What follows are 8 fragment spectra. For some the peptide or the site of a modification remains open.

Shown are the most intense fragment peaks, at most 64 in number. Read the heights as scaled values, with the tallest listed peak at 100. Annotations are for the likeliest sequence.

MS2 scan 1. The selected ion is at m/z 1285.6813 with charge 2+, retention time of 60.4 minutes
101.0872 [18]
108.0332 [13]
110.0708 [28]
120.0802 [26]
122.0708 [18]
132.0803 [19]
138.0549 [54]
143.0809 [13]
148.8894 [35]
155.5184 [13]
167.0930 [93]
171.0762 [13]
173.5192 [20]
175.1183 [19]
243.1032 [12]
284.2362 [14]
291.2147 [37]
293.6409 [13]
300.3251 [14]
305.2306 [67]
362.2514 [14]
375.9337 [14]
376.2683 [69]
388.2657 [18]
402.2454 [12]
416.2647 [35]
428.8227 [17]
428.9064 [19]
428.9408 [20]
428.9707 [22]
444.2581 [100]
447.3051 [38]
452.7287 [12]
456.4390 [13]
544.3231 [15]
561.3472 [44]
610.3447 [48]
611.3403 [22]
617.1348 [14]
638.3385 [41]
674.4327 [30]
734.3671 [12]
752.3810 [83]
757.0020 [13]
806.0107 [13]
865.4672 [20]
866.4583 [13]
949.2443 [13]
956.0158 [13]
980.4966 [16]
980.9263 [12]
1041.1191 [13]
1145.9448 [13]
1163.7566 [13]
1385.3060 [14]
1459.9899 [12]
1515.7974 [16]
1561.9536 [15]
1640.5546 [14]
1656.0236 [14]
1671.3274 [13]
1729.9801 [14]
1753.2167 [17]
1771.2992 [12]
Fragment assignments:
mz,ion
291.2147,y1 +K[iTRAQ4plex]
362.2514,y2 +A
444.2581,b3 +[iTRAQ4plex]-LGE
638.3385,b4 +H[Carbamidomethyl]
752.3810,b5 +N
865.4672,b6 +I
734.3671,b5-H2O
416.2647,a3
610.3447,a4
110.0708,imm. H
120.0802,imm. F
Candidate sequences:
1) [iTRAQ4plex]-LGEH[Carbamidomethyl]NIEVLEGNEQFINAAK[iTRAQ4plex] (40%)

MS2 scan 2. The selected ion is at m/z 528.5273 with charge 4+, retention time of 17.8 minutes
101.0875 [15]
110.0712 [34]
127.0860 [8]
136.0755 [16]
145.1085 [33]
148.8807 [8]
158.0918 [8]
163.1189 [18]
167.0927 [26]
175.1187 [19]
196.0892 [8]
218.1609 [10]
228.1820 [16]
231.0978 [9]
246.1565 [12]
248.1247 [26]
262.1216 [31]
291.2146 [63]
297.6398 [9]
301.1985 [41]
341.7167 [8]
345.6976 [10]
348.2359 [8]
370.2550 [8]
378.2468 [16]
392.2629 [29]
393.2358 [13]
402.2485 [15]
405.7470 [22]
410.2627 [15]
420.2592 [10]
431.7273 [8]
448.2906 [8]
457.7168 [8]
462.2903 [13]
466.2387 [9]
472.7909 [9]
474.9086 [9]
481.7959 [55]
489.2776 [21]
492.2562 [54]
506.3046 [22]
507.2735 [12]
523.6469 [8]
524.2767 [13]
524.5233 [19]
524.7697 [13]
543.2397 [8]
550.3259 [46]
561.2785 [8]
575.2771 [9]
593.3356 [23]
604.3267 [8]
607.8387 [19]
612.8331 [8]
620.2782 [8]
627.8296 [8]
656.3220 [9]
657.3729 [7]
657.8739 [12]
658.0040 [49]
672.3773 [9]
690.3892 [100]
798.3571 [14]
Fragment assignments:
mz,ion
291.2146,y1 +K[iTRAQ4plex]
392.2629,y2 +T
506.3046,y3 +N
593.3356,y4 +S
690.3892,y5 +P
345.6976,y5++
481.7959,y6++ +K[iTRAQ4plex]
550.3259,y7++ +H
607.8387,y8++ +D
657.3729,y9++ +V
246.1565,b1 +[iTRAQ4plex]-T
798.3571,b5
489.2776,y3-NH3
672.3773,y5-H2O
472.7909,y6-H2O++
492.2562,b3-H2O
218.1609,a1
370.2550,internal K[iTRAQ4plex]P
410.2627,internal HK[iTRAQ4plex]
110.0712,imm. H
136.0755,imm. Y
145.1085,cleaved tag
657.8739,y9++ isotope
Candidate sequences:
1) [iTRAQ4plex]-TYTC[Propionamide]NVDHK[iTRAQ4plex]PSNTK[iTRAQ4plex] (70%)

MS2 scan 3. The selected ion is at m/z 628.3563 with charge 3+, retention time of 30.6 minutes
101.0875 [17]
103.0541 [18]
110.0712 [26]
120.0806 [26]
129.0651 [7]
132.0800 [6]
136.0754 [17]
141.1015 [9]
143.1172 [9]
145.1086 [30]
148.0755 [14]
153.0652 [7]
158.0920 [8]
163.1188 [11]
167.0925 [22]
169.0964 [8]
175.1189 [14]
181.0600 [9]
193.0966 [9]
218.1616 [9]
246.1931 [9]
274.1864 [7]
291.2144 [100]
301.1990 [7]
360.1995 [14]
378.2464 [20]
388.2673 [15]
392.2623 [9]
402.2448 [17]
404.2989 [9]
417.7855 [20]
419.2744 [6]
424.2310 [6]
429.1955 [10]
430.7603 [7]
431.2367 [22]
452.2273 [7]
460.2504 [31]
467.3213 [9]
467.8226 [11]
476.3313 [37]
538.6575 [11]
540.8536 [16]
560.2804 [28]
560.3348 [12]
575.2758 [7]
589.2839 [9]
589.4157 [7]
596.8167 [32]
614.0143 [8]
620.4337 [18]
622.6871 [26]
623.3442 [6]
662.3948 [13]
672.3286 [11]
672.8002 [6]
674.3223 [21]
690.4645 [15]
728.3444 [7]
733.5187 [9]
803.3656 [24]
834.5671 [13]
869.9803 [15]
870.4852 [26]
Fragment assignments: -
Candidate sequences: no reliable match

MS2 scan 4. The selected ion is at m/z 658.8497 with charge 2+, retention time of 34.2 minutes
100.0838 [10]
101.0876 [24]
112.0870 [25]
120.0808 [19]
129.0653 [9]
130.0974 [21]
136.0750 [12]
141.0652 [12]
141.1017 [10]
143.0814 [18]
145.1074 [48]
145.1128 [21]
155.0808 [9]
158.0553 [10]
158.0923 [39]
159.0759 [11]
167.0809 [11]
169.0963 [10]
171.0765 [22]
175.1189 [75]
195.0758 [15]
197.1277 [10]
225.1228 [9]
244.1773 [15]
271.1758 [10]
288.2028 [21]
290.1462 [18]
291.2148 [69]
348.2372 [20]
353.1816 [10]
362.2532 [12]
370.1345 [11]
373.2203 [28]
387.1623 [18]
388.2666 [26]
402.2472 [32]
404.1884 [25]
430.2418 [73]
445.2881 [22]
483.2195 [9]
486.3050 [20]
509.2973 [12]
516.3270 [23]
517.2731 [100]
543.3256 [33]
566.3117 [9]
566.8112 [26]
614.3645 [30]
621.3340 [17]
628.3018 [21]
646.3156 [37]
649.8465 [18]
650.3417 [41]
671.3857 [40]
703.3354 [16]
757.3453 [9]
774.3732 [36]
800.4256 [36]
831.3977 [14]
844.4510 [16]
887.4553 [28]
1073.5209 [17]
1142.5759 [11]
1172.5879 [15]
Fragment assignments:
mz,ion
175.1189,y1 +R
290.1462,y2 +D
404.1884,y3 +N
517.2731,y4 +L
646.3156,y5 +E
774.3732,y6 +Q
887.4553,y7 +L
1073.5209,y8 +E[Carbamidomethyl]
244.1773,b1 +[iTRAQ4plex]-V
430.2418,b2 +E[Carbamidomethyl]
543.3256,b3 +L
671.3857,b4 +Q
800.4256,b5 +E
1142.5759,b8 +LND
158.0923,y1-NH3
387.1623,y3-NH3
628.3018,y5-H2O
757.3453,y6-NH3
402.2472,a2
649.8465,p-H2O++
650.3417,p-NH3++
112.0870,imm. R-NH3
145.1074,cleaved tag
Candidate sequences:
1) [iTRAQ4plex]-VE[Carbamidomethyl]LQELNDR (75%)

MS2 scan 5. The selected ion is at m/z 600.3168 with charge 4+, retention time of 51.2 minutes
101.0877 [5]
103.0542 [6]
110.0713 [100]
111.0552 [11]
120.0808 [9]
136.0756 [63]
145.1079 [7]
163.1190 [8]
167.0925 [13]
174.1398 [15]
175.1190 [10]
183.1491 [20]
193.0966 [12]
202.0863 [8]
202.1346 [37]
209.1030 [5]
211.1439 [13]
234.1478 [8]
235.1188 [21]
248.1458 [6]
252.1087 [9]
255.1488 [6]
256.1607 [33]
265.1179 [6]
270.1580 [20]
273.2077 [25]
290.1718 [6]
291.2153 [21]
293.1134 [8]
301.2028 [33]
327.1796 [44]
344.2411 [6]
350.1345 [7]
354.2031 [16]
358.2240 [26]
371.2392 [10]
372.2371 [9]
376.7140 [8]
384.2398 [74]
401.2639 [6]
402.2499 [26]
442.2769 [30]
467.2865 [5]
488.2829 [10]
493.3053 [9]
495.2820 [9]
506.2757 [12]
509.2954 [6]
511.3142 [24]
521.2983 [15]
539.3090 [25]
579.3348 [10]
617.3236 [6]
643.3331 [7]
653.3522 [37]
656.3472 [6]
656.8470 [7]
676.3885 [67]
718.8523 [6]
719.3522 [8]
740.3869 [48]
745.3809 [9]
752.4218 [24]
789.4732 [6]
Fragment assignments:
mz,ion
175.1190,y1 +R
506.2757,y4 +AIM[Oxidation]
643.3331,y5 +H
740.3869,y6 +P
718.8523,y12++
202.1346,b1 +[iTRAQ4plex]-G
301.2028,b2 +V
402.2499,b3 +T
539.3090,b4 +H
270.1580,b4++
653.3522,b5 +N
327.1796,b5++
752.4218,b6 +V
376.7140,b6++
656.3472,b11++
371.2392,y3-CH4SO
442.2769,y4-CH4SO
579.3348,y5-CH4SO
676.3885,y6-CH4SO
789.4732,y7-CH4SO
384.2398,b3-H2O
521.2983,b4-H2O
273.2077,a2
511.3142,a4
183.1491,internal PI-CO
209.1030,internal HA
211.1439,internal PI
235.1188,internal PH
252.1087,internal HN
265.1179,internal YE-CO
293.1134,internal YE
350.1345,internal YEG
110.0713,imm. H
136.0756,imm. Y
656.8470,b11++ isotope
719.3522,y12++ isotope
Candidate sequences:
1) [iTRAQ4plex]-GVTHNVPIYEGYALPHAIM[Oxidation]R (99%)
Chemical formula: C106[13C]3H168N29[15N]O29S
Mass error: -0.2 ppm
Termini: one end was not made by the enzyme

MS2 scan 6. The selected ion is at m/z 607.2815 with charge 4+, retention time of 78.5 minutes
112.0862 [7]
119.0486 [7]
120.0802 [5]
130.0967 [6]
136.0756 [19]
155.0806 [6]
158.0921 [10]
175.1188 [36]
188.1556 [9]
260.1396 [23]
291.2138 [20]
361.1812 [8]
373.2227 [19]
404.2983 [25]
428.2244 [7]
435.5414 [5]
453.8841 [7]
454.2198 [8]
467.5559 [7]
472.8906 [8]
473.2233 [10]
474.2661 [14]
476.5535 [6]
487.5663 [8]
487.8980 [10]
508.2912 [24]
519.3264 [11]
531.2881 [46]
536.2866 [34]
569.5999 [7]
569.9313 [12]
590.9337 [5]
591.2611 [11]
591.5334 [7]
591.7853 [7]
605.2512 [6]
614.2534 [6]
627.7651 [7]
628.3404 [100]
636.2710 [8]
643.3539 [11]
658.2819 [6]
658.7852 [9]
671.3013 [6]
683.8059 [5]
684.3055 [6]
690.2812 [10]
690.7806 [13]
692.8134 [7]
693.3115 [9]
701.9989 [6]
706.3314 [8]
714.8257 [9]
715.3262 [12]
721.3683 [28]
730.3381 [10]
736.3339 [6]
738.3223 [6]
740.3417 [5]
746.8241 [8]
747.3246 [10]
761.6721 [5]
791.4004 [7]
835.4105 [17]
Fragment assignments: -
Candidate sequences: no confident match

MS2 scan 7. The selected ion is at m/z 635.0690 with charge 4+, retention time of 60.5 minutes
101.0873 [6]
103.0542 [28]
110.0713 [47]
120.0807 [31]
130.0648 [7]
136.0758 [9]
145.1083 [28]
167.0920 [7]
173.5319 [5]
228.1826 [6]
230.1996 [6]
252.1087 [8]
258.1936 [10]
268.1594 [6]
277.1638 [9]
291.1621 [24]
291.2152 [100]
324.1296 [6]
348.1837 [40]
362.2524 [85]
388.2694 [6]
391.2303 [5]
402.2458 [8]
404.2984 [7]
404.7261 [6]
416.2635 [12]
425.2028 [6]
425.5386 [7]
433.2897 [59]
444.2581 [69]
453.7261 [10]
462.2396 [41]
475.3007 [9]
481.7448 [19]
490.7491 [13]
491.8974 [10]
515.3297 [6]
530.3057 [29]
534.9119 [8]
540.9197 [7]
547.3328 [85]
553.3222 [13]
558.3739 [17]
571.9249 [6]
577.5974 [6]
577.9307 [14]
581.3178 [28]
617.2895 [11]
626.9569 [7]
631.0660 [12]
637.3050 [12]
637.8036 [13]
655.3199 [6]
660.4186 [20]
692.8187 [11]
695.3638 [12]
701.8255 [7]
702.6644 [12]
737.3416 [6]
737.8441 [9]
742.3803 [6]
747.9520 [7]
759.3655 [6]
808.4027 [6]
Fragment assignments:
mz,ion
291.2152,y1 +K[iTRAQ4plex]
362.2524,y2 +A
433.2897,y3 +A
547.3328,y4 +N
660.4186,y5 +I
701.8255,y11++
258.1936,b1 +[iTRAQ4plex]-L
444.2581,b3 +GE
581.3178,b4 +H
291.1621,b4++
695.3638,b5 +N
348.1837,b5++
404.7261,b6++ +I
462.2396,b7++ +D
737.3416,b12++
530.3057,y4-NH3
692.8187,y11-H2O++
453.7261,b7-NH3++
230.1996,a1
416.2635,a3
553.3222,a4
252.1087,internal HN
324.1296,internal GEH
110.0713,imm. H
120.0807,imm. F
145.1083,cleaved tag
737.8441,b12++ isotope
Candidate sequences:
1) [iTRAQ4plex]-LGEHNIDVLEGNEQFINAAK[iTRAQ4plex] with a calcium ion in place of two protons (+37.947 Da); the site is not settled (90%)

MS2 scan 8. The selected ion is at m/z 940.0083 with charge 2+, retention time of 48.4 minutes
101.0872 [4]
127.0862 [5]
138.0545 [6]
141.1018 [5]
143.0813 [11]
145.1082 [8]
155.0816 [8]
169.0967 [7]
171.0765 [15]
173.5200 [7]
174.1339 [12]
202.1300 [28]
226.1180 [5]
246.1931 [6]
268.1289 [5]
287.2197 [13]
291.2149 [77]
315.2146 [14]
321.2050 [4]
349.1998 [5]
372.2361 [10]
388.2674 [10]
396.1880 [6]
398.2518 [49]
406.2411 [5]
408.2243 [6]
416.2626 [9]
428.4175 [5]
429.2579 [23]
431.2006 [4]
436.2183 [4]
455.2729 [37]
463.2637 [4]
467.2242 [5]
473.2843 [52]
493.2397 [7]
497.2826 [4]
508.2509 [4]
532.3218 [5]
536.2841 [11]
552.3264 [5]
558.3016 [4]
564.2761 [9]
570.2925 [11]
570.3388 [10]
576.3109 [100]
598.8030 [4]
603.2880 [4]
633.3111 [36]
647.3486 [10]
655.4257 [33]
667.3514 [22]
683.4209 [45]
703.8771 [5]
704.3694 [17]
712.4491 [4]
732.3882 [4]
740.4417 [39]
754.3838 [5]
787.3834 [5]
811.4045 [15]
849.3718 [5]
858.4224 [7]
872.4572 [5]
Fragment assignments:
mz,ion
291.2149,y1 +K[iTRAQ4plex]
406.2411,y2 +D
463.2637,y3 +G
576.3109,y4 +P[Oxidation]
647.3486,y5 +A
704.3694,y6 +G
872.4572,y8 +PA
570.2925,y11++ +PP[Oxidation]G
598.8030,y12++ +G
703.8771,y14++ +PI
732.3882,y15++ +G
202.1300,b1 +[iTRAQ4plex]-G
315.2146,b2 +L
416.2626,b3 +T
473.2843,b4 +G
570.3388,b5 +P
683.4209,b6 +I
740.4417,b7 +G
558.3016,y4-H2O
398.2518,b3-H2O
455.2729,b4-H2O
552.3264,b5-H2O
174.1339,a1
287.2197,a2
388.2674,a3
655.4257,a6
712.4491,a7
127.0862,internal GP-CO
141.1018,internal PA-CO
143.0813,internal P[Oxidation]G-CO
155.0816,internal GP
169.0967,internal PA
171.0765,internal P[Oxidation]G
226.1180,internal GPA
268.1289,internal GPP[Oxidation]
396.1880,internal P[Oxidation]GPAG
436.2183,internal PP[Oxidation]GPA
467.2242,internal P[Oxidation]GPAGA
493.2397,internal PP[Oxidation]GPAG
145.1082,cleaved tag
Candidate sequences:
1) [iTRAQ4plex]-GLTGPIGPP[Oxidation]GPAGAP[Oxidation]GDK[iTRAQ4plex] (70%)

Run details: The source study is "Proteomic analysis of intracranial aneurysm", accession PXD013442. Sample organism: Homo sapiens. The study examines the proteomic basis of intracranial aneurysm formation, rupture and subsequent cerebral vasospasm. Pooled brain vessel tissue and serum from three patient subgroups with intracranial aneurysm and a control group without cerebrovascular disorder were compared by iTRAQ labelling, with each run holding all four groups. Experimental condition: material: brain vessel tissue; groups in itraq mix: control and three intracranial aneurysm subgroups (pooled). The peptides come from proteins digested with trypsin. The measurements used LTQ Orbitrap as the mass spectrometer and HCD for fragmentation.